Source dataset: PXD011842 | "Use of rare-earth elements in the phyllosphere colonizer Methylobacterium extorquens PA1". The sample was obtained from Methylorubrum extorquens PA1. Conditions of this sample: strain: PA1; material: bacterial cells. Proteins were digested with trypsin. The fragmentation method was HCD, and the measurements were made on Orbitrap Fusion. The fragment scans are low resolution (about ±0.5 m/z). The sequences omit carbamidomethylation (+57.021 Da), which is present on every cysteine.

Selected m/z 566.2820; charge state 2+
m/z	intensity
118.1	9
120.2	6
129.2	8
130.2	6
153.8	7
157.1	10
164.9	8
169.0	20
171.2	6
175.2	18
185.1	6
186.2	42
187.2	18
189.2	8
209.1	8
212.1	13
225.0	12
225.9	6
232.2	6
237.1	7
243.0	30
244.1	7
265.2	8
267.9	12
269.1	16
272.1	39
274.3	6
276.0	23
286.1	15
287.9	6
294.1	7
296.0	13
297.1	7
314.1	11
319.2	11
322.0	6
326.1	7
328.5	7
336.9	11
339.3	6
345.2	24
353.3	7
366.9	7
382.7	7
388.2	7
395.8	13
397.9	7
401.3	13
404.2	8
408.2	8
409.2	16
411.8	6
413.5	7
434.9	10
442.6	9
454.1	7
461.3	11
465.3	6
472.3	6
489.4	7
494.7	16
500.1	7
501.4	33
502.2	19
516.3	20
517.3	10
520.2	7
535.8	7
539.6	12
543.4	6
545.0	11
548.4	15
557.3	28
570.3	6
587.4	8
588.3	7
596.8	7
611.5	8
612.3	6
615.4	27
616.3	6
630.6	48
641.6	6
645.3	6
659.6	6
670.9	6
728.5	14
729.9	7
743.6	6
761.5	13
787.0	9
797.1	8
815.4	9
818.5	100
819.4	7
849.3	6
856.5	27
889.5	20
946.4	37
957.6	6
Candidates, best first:
* ANGAGMEGVAVR	0.99
PTMs: none
Chemical formula: C45H78N16O16S
Theoretical neutral mass: 1130.5502 Da
Mass error: -0.7 ppm
Share of listed intensity explained: 36%
Backbone bonds with an ion: 9 of 11
Neutral mass: 1130.549 Da
Interpreted peaks:
175.2 y1
274.3 y2
345.2 y3
501.4 y5
630.6 y6
761.5 y7
818.5 y8
889.5 y9
946.4 y10
186.2 b2
243.0 b3
314.1 b4
957.6 b11
157.1 y1-H2O
169.0 b2-NH3
557.3 prec-H2O++
819.4 y8 isotope